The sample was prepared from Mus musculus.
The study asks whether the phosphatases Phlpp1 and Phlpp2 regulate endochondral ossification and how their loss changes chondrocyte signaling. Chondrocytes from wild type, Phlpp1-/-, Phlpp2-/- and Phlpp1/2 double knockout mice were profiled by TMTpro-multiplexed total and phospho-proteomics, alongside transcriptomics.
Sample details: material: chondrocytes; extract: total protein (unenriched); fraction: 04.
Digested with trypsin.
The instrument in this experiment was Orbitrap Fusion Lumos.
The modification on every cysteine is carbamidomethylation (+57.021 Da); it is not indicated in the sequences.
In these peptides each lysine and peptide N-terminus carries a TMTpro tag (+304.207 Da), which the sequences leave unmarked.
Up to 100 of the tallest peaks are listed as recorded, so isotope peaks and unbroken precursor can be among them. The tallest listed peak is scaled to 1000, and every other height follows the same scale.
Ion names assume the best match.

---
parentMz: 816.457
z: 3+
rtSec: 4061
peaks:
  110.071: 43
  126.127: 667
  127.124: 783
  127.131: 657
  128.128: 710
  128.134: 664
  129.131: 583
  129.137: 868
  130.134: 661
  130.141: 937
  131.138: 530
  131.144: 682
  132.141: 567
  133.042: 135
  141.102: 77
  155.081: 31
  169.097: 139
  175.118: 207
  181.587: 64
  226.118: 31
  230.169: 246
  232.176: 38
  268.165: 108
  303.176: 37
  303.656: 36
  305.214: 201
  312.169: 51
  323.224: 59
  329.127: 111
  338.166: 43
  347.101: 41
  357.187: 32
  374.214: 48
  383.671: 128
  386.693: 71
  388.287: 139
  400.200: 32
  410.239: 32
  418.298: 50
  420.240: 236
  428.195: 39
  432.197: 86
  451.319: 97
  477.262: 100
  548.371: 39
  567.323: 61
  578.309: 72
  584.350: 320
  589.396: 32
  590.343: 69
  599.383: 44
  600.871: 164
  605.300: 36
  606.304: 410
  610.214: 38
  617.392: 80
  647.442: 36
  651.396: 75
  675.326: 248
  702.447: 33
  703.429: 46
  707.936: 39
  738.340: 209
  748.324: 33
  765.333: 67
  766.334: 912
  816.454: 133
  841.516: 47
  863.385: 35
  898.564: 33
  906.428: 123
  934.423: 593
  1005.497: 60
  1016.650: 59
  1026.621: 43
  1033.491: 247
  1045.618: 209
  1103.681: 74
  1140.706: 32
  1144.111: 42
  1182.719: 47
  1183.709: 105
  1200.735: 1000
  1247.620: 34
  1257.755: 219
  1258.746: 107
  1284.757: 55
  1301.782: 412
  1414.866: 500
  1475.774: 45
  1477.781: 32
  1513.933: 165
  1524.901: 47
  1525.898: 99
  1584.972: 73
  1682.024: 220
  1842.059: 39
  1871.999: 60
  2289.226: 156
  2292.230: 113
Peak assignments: y1 +R (175.12) | y2 +Q (303.18) | y3 +A (374.21) | y5 +PL (584.35) | y6 +K (1016.65) | y7 +S (1103.68) | y8 +P (1200.74) | y8²⁺ (600.87) | y9 +T (1301.78) | y9²⁺ (651.40) | y10 +I (1414.87) | y10²⁺ (707.94) | y11 +V (1513.93) | y12 +A (1584.97) | y13 +P (1682.02) | y13²⁺ (841.52) | y14 +C (1842.06) | b1 +D (420.24) | b2 +G (477.26) | b3 +E (606.30) | b4 +C (766.33) | b5 +P (863.39) | b6 +A (934.42) | b7 +V (1033.49) | b9 +IT (1247.62) | y3-NH3 (357.19) | y5-NH3 (567.32) | y8-H2O (1182.72) | y8-NH3 (1183.71) | y9-NH3 (1284.76) | b4-H2O (748.32) | a3 (578.31) | a4 (738.34) | a6 (906.43) | a7 (1005.50) | prec³⁺ (816.45) | PA-CO internal (141.10) | PA internal (169.10) | PAV internal (268.17) | CPA internal (329.13) | GEC internal (347.10) | PLAQ internal (410.24) | CPAV internal (428.20) | PSK-H2O internal (599.38) | PSK internal (617.39) | PSKPLA internal (898.56) | imm C(cam) (133.04) | whole tag (305.21) | reporter (126.13) | reporter (127.12) | reporter (127.13) | reporter (128.13) | reporter (128.13) | reporter (129.13) | reporter (129.14) | reporter (130.13) | reporter (130.14) | reporter (131.14) | reporter (131.14) | reporter (132.14)
Peptide: DGECPAVITPSKPLAQR 99%
Modified residues: only the fixed ones | Backbone bonds with an ion: 15 of 16 | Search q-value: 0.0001 | From protein: Choline transporter-like protein 2 (Slc44a2, Q8BY89) | Neutral mass: 2446.349 Da